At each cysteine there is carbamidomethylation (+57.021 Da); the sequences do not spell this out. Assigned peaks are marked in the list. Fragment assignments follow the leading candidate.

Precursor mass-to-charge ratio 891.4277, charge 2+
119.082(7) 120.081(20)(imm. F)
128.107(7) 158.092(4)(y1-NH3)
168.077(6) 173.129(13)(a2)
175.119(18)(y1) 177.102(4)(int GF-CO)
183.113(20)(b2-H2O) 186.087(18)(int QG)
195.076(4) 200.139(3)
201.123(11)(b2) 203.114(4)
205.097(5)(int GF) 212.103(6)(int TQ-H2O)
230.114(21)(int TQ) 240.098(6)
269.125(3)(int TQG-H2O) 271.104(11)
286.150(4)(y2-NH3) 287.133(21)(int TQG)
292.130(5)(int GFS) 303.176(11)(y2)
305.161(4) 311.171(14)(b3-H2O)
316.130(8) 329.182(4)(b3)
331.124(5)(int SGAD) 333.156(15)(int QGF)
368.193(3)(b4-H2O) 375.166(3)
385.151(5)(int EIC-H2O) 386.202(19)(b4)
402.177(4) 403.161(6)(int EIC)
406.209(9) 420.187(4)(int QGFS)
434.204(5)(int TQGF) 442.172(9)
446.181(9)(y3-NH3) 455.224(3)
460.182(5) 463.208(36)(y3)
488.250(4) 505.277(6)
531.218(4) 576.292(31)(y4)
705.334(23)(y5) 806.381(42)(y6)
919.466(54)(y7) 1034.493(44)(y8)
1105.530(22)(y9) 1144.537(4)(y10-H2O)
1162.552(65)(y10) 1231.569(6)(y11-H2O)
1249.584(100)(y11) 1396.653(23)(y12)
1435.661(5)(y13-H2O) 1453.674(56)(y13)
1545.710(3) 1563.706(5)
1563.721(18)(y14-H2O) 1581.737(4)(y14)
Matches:
1) VTQGFSGADLTEICQR (confidence 99%)
Modifications: only the fixed ones; Molecular formula: C74H120N22O27S; Calculated monoisotopic mass: 1780.8414 Da; Precursor mass error: -0.3 ppm; Share of listed intensity explained: 88%; Bond coverage: 14 of 15

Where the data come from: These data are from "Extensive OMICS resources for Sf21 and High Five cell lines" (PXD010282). The study's record names Spodoptera frugiperda and Trichoplusia ni. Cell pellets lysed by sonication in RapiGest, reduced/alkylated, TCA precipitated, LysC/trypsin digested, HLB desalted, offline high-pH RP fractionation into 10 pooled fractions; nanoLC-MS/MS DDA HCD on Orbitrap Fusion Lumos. Recorded for this sample: strain: Sf21; material: cells; extract: tryptic peptides, high pH reversed-phase prefractionated; method: MaxQuant Andromeda peak list, HCD FTMS. The enzyme used for digestion was trypsin. Where isotope peaks gave a fragment's charge, it was converted to its singly charged m/z.